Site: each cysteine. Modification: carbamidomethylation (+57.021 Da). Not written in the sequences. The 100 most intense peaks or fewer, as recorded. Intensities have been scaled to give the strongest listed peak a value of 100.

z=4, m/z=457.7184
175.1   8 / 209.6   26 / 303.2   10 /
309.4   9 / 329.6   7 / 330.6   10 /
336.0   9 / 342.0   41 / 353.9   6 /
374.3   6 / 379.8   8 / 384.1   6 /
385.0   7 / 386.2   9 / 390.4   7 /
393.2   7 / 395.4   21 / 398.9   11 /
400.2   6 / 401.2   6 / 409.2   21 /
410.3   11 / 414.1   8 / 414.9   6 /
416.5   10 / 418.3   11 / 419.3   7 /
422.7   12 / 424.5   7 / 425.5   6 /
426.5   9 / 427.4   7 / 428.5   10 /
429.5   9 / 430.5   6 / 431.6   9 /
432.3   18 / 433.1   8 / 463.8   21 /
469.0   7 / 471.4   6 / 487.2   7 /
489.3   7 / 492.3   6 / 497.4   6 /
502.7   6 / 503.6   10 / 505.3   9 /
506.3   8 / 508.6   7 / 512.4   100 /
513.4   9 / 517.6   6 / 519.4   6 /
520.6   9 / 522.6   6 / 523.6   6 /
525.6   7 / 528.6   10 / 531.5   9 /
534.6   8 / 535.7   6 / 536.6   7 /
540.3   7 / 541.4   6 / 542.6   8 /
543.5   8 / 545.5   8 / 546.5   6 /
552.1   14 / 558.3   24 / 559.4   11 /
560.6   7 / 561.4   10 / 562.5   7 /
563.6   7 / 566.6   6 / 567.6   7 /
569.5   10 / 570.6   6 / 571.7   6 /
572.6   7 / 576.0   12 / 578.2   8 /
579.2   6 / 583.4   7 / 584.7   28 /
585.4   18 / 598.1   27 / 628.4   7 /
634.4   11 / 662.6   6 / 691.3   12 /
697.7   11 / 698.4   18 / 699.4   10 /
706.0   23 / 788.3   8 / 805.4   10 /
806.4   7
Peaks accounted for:
mz,ion
175.1,y1
463.8,y7^2
512.4,y8^2
342.0,y8^3
569.5,y9^2
598.1,y10^2
505.3,b4
634.4,b5
691.3,b6
805.4,b7
520.6,b9^2
584.7,b10^2
418.3,y3 or b3
706.0,b12^2 or y12^2
Candidates, best first:
1. RCTSEGNPHELESRR [99%]
PTMs: only the fixed ones; Molecular formula: C71H118N28O27S; Monoisotopic mass: 1826.8442 Da; Precursor mass error: +0.2 ppm; Source protein: Striatin-4 (Strn4, P58404); Protein positions: 336-350; Stretches of unproven order: R1-S4, L11-R14

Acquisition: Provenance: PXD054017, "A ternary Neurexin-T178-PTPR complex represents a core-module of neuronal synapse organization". Species listed for the study: Mus musculus and Rattus norvegicus. Recorded for this sample: material: brain membrane fraction; treatment: affinity purification with anti-GBRG2; method: Orbitrap Elite, CID top10. Digestion enzyme: trypsin. MS2 resolution: low (0.5 m/z tolerance).